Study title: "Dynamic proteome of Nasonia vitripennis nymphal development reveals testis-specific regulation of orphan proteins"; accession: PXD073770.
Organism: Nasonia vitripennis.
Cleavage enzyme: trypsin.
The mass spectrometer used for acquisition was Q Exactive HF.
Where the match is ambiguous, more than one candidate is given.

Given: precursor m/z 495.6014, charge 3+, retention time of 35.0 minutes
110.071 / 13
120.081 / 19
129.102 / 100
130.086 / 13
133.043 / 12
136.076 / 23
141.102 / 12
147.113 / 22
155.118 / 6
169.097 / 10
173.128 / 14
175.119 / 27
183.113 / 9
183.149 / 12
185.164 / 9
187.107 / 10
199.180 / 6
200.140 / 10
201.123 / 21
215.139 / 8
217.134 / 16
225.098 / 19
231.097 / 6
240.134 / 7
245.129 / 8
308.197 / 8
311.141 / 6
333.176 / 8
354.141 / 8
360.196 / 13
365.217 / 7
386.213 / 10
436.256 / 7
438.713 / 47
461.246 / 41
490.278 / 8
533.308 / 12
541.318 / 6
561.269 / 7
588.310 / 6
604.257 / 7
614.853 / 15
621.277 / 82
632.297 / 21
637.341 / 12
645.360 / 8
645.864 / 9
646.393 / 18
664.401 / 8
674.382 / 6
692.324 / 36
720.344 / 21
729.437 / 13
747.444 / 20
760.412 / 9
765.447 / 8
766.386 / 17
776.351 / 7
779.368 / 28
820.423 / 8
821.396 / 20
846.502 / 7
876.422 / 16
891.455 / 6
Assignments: y1 +R 175.119, y3 +AN 360.196, y4 +T 461.246, y5 +C(cam) 621.277, y5^2 311.141, y6 +V 720.344, y7 +T 821.396, b6 664.401, b7 +T 765.447, y5-NH3 604.257, b4-H2O 436.256, b5-H2O 533.308, b6-H2O 646.393, b7-H2O 747.444, b8-H2O 846.502, a2 201.123, PPI internal 308.197, C(cam) immonium 133.043
Potential peptides:
- EVKPPITVC(cam)TANR | 0.99
PTMs: carbamidomethylation on C9; Monoisotopic mass: 1483.7817 Da; Precursor mass error: +0.5 ppm; Matched intensity: 33%; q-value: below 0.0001; Residues whose order the peaks leave open: E1-I6, A11-N12